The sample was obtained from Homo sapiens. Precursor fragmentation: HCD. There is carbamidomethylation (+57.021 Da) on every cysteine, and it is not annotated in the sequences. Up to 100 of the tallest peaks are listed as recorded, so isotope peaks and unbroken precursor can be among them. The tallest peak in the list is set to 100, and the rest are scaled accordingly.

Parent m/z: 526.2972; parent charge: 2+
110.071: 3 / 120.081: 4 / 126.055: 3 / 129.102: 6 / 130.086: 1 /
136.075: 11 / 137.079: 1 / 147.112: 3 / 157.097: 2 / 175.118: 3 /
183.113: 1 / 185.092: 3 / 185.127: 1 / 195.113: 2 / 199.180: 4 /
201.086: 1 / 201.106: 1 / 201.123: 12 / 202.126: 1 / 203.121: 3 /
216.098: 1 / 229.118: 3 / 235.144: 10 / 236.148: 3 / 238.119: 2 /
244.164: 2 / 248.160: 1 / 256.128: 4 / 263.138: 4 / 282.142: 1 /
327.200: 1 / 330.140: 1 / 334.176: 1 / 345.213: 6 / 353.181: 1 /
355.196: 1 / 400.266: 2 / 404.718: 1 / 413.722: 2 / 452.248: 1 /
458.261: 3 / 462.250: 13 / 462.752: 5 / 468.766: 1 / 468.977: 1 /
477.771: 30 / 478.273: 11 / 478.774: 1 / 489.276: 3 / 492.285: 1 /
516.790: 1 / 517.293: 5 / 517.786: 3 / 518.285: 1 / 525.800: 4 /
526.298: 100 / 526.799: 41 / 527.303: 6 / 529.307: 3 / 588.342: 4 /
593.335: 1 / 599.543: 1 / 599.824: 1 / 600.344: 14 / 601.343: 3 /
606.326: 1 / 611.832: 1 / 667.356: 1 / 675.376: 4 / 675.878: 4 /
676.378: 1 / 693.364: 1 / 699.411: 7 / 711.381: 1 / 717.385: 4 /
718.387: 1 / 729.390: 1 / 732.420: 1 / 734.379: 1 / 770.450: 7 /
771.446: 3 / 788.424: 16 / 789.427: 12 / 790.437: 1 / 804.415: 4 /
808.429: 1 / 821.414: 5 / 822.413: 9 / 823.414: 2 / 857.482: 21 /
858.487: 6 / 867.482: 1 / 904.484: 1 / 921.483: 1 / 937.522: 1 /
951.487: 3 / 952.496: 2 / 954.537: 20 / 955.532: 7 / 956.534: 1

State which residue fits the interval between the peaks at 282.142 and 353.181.
Subtraction gives 71.039, which matches the residue mass of alanine (A) (71.037).

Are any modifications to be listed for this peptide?
No modifications to list.

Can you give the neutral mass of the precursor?
1050.580 Da, calculated as (m/z − 1.00728) × 2.

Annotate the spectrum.
y1-H2O (129.10); y1-NH3 (130.09); y1 (147.11); internal PS-CO (157.10); internal PS (185.09); b2 (195.11); internal AE (201.09); internal PSA-H2O (238.12); y2 (244.16); internal PSA (256.13); b3 (282.14); b4 (353.18); internal PSAV (355.20); y3 (400.27); b8++ (404.72); b5 (452.25); y9-H2O++ (468.77); y9++ (477.77); y9++ 13C (478.27); y9++ 13C2 (478.77); parent-H2O++ (517.29); parent-NH3++ (517.79); parent-NH3++ 13C (518.29); parent++ (526.30); parent++ 13C (526.80); parent++ 13C2 (527.30); y4 (529.31); y5 (600.34); y5 13C (601.34); y6 (699.41); y7 (770.45); y7 13C (771.45); b8 (808.43); y8 (857.48); y8 13C (858.49); y9 (954.54); y9 13C (955.53); y9 13C2 (956.53)

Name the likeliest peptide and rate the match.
{"PPSAVAERPK": "99%"}

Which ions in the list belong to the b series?
b2, b3, b4, b5 and b8.

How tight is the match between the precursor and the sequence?
Taking 526.2984 as the calculated m/z, the error equals -2.2 ppm.